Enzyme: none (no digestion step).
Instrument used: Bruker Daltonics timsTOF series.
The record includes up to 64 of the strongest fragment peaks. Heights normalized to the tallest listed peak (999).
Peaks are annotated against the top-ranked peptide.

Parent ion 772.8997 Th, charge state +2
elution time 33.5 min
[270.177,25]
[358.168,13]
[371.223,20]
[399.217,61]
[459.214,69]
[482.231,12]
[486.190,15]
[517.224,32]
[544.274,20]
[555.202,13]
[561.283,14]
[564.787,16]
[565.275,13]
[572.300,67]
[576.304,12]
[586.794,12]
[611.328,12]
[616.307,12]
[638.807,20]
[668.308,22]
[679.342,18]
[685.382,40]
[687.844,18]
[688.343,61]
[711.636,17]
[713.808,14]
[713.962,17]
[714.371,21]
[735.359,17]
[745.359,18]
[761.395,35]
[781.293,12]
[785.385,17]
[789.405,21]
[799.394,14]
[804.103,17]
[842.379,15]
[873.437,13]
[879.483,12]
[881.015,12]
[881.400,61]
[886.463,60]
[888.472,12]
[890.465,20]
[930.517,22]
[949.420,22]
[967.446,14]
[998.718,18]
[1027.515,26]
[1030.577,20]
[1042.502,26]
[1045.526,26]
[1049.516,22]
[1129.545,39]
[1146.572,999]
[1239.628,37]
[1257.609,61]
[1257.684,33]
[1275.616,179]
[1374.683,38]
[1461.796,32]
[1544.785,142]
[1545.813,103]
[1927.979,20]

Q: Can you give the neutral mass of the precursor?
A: The expression (m/z − 1.00728) × 2 evaluates to 1543.785 Da.

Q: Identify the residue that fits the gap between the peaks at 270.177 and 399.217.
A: Spacing 129.040 -> glutamate (E), residue mass 129.043.

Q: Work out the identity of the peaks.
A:
ion	m/z
y3+ +THT	358.168
y4+ +T	459.214
y5+ +L	572.300
y6+ +I	685.382
y8+ +NS	886.463
y9+ +Y	1049.516
y10+ +P	1146.572
y11+ +E	1275.616
y12+ +V	1374.683
y12++	687.844
b3+ +AVV	270.177
b4+ +E	399.217
y10-NH3+	1129.545
y10-H2O++	564.787
y10-NH3++	565.275
y11-H2O+	1257.609
y12-NH3++	679.342
a4+	371.223
prec+	1544.785
prec+ 13C	1545.813

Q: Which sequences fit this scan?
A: AVVEPYNSILTTHT
Estimated probability: 99%

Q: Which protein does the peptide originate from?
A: Tubulin alpha-1A chain (TUBA1A, Q71U36), residues 180 to 193; number of other genes with the same peptide: 6.

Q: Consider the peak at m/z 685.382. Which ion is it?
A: The peak at m/z 685.382 comes from y6+, that is, the last 6 residues (ILTTHT), charge 1+.

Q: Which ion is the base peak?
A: What appears at m/z 1146.572 is y10+, namely the last 10 residues (PYNSILTTHT), charge 1+.